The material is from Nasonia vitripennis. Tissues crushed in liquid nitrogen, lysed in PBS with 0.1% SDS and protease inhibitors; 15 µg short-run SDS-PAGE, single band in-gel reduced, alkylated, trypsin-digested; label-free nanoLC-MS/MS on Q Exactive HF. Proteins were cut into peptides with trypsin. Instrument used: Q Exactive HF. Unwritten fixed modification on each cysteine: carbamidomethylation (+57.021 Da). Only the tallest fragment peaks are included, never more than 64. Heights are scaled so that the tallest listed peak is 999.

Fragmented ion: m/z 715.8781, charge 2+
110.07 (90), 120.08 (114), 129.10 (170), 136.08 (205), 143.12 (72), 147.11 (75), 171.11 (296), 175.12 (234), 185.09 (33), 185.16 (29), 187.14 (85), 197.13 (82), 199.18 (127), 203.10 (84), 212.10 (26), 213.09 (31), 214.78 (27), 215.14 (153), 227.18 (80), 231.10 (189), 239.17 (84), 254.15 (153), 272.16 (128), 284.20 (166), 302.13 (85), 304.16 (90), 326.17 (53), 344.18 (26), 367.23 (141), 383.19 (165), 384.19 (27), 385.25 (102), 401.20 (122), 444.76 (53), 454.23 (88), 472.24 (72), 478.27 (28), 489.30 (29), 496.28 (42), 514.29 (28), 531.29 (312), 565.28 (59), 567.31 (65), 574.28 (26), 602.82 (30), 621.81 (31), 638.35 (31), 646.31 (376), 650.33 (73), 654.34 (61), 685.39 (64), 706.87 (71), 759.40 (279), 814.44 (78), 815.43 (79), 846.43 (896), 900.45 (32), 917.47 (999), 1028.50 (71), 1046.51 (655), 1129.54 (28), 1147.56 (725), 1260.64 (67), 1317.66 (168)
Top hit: IGLTEASIDNIER
Probability: 0.99
Modified residues: none | Calculated mass: 1429.7413 Da | Precursor mass error: +0.3 ppm | Matched intensity: 80% | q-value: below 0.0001 | Taxon: Nasonia vitripennis | Observed mass: 1429.742 Da
Fragment annotation:
110.07 90 unknown
120.08 114 unknown
129.10 170 unknown
136.08 205 unknown
143.12 72 a2
147.11 75 unknown
171.11 296 b2
175.12 234 y1
185.09 33 unknown
185.16 29 unknown
187.14 85 int(LT-CO)
197.13 82 int(LT-H2O)
199.18 127 unknown
203.10 84 int(TE-CO)
212.10 26 unknown
213.09 31 int(TE-H2O)
214.78 27 unknown
215.14 153 int(LT)
227.18 80 unknown
231.10 189 int(TE)
239.17 84 unknown
254.15 153 int(GLT-H2O)
272.16 128 int(GLT)
284.20 166 b3
302.13 85 int(TEA)
304.16 90 y2
326.17 53 int(LTE-H2O)
344.18 26 int(LTE)
367.23 141 b4-H2O
383.19 165 unknown
384.19 27 unknown
385.25 102 b4
401.20 122 int(GLTE)
444.76 53 unknown
454.23 88 unknown
472.24 72 unknown
478.27 28 unknown
489.30 29 unknown
496.28 42 b5-H2O
514.29 28 b5
531.29 312 y4
565.28 59 unknown
567.31 65 b6-H2O
574.28 26 y10++
602.82 30 unknown
621.81 31 y11-H2O++
638.35 31 unknown
646.31 376 y5
650.33 73 y12-H2O++
654.34 61 b7-H2O
685.39 64 unknown
706.87 71 prec-H2O++
759.40 279 y6
814.44 78 unknown
815.43 79 unknown
846.43 896 y7
900.45 32 y8-NH3
917.47 999 y8
1028.50 71 y9-H2O
1046.51 655 y9
1129.54 28 y10-H2O
1147.56 725 y10
1260.64 67 y11
1317.66 168 y12